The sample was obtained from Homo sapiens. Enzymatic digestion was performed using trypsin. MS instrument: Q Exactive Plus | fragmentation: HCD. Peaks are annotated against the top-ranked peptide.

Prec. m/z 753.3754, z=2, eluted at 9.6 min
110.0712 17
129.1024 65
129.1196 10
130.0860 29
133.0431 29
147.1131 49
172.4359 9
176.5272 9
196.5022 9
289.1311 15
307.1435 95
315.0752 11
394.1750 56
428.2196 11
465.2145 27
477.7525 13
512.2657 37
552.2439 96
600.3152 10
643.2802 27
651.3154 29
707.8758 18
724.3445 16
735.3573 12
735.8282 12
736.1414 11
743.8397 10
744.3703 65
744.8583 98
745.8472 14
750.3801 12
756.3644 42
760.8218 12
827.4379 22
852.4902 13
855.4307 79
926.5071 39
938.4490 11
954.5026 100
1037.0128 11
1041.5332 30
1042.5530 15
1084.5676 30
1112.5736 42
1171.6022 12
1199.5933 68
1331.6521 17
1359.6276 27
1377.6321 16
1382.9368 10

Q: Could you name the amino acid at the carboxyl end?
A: Residue: lysine (K).

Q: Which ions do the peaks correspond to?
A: 954.5026 is b8; 744.8583 is prec-NH3^2+; 552.2439 is y5; 307.1435 is y2; 855.4307 is b7; 1199.5933 is b11; 744.3703 is prec-H2O^2+; 129.1024 is y1-H2O; 394.1750 is y3; 147.1131 is y1; 1112.5736 is b10; 756.3644 is b6; 926.5071 is a8; 512.2657 is b9-H2O^2+; 1041.5332 is b9; 1084.5676 is a10; 651.3154 is y6; 130.0860 is y1-NH3; 133.0431 is imm(C(cam)); 1359.6276 is b12; 643.2802 is b5; 465.2145 is y4; 827.4379 is a7; 289.1311 is y2-H2O; 477.7525 is b8^2+; 750.3801 is y7; 1171.6022 is a11; 428.2196 is b7^2+

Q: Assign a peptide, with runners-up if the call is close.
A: RNNEELVVSASC[+57.0215]K
How sure: 0.99